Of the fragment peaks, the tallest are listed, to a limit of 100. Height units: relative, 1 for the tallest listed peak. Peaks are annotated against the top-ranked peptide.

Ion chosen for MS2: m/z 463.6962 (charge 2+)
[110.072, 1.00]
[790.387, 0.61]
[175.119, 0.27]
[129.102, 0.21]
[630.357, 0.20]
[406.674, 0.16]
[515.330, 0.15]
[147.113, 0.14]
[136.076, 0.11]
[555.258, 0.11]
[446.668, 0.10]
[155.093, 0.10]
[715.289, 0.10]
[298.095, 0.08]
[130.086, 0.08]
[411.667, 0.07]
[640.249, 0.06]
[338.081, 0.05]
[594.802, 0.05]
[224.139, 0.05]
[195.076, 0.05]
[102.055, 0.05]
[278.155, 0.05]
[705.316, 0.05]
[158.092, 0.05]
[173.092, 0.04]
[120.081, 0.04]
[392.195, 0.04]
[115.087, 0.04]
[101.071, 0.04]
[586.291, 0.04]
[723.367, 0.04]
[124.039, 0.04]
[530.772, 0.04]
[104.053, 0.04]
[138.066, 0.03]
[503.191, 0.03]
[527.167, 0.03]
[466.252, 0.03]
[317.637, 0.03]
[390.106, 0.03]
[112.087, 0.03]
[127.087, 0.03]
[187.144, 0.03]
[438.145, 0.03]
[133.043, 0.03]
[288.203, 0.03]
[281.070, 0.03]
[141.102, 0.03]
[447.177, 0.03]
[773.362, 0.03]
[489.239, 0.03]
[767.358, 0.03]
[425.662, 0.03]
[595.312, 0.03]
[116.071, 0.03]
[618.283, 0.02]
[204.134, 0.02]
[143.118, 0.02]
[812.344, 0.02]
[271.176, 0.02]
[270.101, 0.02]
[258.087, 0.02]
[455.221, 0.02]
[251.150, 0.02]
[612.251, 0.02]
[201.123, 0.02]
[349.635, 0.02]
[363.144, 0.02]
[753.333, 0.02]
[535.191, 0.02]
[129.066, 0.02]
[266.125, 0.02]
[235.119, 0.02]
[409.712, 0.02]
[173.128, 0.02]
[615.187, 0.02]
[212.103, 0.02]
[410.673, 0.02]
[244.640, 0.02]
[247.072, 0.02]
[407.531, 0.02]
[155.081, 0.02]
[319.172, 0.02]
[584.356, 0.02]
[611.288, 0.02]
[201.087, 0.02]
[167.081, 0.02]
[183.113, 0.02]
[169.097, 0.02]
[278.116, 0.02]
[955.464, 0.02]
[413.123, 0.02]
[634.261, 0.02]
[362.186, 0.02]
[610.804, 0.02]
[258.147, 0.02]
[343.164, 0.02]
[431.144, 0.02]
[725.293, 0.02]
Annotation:
129.102,y1-H2O
406.674,y6 2+
147.113,y1
136.076,immonium Y
555.258,y4
715.289,y5
130.086,y1-NH3
195.076,b2-NH3
278.155,y2
392.195,y3
104.053,immonium M
133.043,immonium C(cam)
812.344,y6
349.635,y5-NH3 2+
535.191,b4
212.103,b2
Leading candidate: NPC[+57.0215]YNMK - 99%
Mods: carbamidomethylation on C3
Formula: C38H59N11O12S2
Calculated mass: 925.3786 Da
Mass error: -0.8 ppm
Explained intensity: 21%
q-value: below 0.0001
From protein: Integrin beta-3 (Itgb3, O54890)
Taxon: Mus musculus
Neutral mass: 925.378 Da
Order taken from the database: none

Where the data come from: Sample species: Mus musculus. Sample details: genotype: wild type; material: lung; extract: integral membrane fraction (carbonate-extracted); time: adult. Proteolytic enzyme: trypsin.